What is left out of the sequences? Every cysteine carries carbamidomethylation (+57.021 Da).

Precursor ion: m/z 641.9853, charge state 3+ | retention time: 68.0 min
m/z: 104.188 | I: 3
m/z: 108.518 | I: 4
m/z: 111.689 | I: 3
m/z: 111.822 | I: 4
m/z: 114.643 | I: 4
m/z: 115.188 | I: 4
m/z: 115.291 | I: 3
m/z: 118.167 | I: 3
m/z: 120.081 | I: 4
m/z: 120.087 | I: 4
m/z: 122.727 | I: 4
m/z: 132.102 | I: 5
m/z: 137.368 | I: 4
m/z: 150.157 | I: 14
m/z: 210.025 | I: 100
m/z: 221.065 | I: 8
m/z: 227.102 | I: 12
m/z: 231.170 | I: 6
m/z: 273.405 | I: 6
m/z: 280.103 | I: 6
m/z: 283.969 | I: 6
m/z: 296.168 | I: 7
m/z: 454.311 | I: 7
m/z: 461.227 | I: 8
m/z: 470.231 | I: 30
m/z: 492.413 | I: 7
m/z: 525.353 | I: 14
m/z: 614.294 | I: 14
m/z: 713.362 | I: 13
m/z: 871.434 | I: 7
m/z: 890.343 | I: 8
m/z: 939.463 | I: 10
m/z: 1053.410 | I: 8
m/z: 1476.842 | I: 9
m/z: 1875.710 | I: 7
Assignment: RVVVACEGNPEVPVHFD (90%)
PTMs: only the fixed ones
Theoretical neutral mass: 1922.9309 Da
Precursor error: +1.7 ppm
Intensity explained: 30%
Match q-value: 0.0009
Source protein: Ribonuclease 4 (RNASE4, W0UVF5)
Location: 130-146
Precursor neutral mass: 1922.934 Da
Interpreted peaks:
m/z: 104.188 | I: 3 (?)
m/z: 108.518 | I: 4 (?)
m/z: 111.689 | I: 3 (?)
m/z: 111.822 | I: 4 (?)
m/z: 114.643 | I: 4 (?)
m/z: 115.188 | I: 4 (?)
m/z: 115.291 | I: 3 (?)
m/z: 118.167 | I: 3 (?)
m/z: 120.081 | I: 4 (F immonium)
m/z: 120.087 | I: 4 (?)
m/z: 122.727 | I: 4 (?)
m/z: 132.102 | I: 5 (?)
m/z: 137.368 | I: 4 (?)
m/z: 150.157 | I: 14 (?)
m/z: 210.025 | I: 100 (?)
m/z: 221.065 | I: 8 (?)
m/z: 227.102 | I: 12 (?)
m/z: 231.170 | I: 6 (?)
m/z: 273.405 | I: 6 (?)
m/z: 280.103 | I: 6 (?)
m/z: 283.969 | I: 6 (?)
m/z: 296.168 | I: 7 (?)
m/z: 454.311 | I: 7 (b4)
m/z: 461.227 | I: 8 (y8-H2O++)
m/z: 470.231 | I: 30 (y8++)
m/z: 492.413 | I: 7 (?)
m/z: 525.353 | I: 14 (b5)
m/z: 614.294 | I: 14 (y5)
m/z: 713.362 | I: 13 (y6)
m/z: 871.434 | I: 7 (b8)
m/z: 890.343 | I: 8 (?)
m/z: 939.463 | I: 10 (y8)
m/z: 1053.410 | I: 8 (?)
m/z: 1476.842 | I: 9 (?)
m/z: 1875.710 | I: 7 (?)

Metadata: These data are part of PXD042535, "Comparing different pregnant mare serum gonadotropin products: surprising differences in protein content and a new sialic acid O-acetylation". The sample was taken from Equus caballus. Protease used: trypsin. The instrument in this experiment was Q Exactive.